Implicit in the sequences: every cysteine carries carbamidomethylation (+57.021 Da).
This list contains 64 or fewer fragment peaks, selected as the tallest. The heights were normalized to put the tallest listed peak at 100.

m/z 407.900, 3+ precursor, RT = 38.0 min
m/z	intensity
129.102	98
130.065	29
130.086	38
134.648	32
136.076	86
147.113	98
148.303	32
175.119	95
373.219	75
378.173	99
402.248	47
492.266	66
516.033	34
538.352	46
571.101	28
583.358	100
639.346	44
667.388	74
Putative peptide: RPTHFPLPTR (prob. 90%)
Molecular formula: C56H88N18O13
Matched intensity: 34%
Measured neutral mass: 1220.678 Da
Order not shown by the fragments: R1-H4, P6-L7, P8-T9
Peak labels:
y5 583.358
y1 175.119
y3 373.219
b4 492.266
b5 639.346

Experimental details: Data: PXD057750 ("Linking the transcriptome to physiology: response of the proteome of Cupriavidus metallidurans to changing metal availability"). Taxonomy: Cupriavidus metallidurans CH34. The sample: medium: Tris-buffered mineral salt medium with sodium gluconate. Enzyme: trypsin. Precursors were fragmented using HCD; instrument: Orbitrap Exploris 480.